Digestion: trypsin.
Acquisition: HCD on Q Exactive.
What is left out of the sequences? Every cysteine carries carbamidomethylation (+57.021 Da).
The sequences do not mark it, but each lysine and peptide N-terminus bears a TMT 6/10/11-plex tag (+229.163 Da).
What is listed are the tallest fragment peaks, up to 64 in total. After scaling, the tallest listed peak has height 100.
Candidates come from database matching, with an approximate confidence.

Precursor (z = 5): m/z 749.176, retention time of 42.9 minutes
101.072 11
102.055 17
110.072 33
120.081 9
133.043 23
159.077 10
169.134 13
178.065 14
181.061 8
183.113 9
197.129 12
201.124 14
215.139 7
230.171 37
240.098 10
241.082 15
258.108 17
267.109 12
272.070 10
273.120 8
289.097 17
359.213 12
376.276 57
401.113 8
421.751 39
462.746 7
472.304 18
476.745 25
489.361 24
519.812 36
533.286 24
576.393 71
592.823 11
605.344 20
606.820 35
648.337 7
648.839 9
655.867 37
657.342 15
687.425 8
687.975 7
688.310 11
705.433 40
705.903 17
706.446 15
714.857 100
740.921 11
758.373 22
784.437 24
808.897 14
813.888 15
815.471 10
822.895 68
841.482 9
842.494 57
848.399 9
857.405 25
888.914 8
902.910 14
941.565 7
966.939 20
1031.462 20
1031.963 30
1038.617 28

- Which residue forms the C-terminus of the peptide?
  K, lysine.

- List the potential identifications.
  EHGRNELFTDSECQEISAVTGNPVHESLK
Probability correct: 99%
Alternatives: -

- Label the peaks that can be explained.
  101.072: immonium Q; 102.055: immonium E; 110.072: immonium H; 120.081: immonium F; 133.043: immonium C(cam); 159.077: SA internal; 169.134: PV-CO internal; 183.113: IS-H2O internal; 197.129: PV internal; 201.124: IS internal; 230.171: whole tag; 240.098: QE-H2O internal; 258.108: QE internal; 267.109: HE internal; 273.120: TGN internal; 289.097: CQ internal; 359.213: b1; 376.276: y1; 421.751: y5++; 476.745: b6++; 489.361: y2; 519.812: y7++; 533.286: b7++; 576.393: y3; 605.344: y9++; 606.820: b8++; 648.337: b9-H2O++; 648.839: b9-H2O++ M+1; 655.867: y10++; 657.342: b9++; 687.425: y4-H2O; 687.975: b15+++; 688.310: b15+++ M+1; 705.433: y4; 714.857: b10++; 740.921: y12++; 758.373: b11++; 784.437: y13++; 813.888: b12-H2O++; 822.895: b12++; 842.494: y5; 902.910: b13++; 941.565: y6; 966.939: b14++; 1031.462: b15++; 1031.963: b15++ M+1; 1038.617: y7

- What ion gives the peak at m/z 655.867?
  m/z 655.867 represents y10++, namely the last 10 residues (TGNPVHESLK), charge 2+.

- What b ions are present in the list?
  b1, b6, b7, b8, b9, b10, b11, b12, b13, b14 and b15.

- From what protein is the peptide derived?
  Malonyl-CoA decarboxylase, mitochondrial (Mlycd, Q99J39), residues 347 to 375.

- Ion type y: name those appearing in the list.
  y1, y2, y3, y4, y5, y6, y7, y9, y10, y12 and y13.